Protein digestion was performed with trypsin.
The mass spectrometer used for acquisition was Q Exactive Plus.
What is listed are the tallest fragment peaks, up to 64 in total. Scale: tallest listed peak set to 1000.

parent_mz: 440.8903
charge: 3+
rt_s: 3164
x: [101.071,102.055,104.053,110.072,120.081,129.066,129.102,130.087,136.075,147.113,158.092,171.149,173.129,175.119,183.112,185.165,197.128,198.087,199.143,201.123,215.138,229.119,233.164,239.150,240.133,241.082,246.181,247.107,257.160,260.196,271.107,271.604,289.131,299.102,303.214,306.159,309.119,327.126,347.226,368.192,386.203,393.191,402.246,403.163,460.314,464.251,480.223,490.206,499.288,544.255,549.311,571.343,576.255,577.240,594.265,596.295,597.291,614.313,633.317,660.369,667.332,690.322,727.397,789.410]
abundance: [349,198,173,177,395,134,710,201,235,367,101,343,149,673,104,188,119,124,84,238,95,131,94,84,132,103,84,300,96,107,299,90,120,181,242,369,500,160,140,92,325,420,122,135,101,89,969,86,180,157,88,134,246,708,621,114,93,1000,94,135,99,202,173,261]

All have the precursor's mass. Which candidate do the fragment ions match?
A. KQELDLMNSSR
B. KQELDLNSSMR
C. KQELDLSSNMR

Answer: B, KQELDLNSSMR. Matched ions (b and y): 7 for A, 10 for B and 8 for C.

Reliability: high
Annotated peaks:
* 175.119 = y1
* 306.159 = y2
* 393.191 = y3
* 480.223 = y4
* 594.265 = y5
* 257.160 = b2
* 386.203 = b3
* 499.288 = b4
* 614.313 = b5
* 727.397 = b6
* 158.092 = y1-17
* 289.131 = y2-17
* 576.255 = y5-18
* 577.240 = y5-17
* 690.322 = y6-17
* 239.150 = b2-18
* 240.133 = b2-17
* 120.081 = b2-18^2
* 368.192 = b3-18
* 597.291 = b5-17
* 201.123 = int(LD-28)
* 229.119 = int(LD)
* 101.071 = imm. Q
* 102.055 = imm. E
* 104.053 = imm. M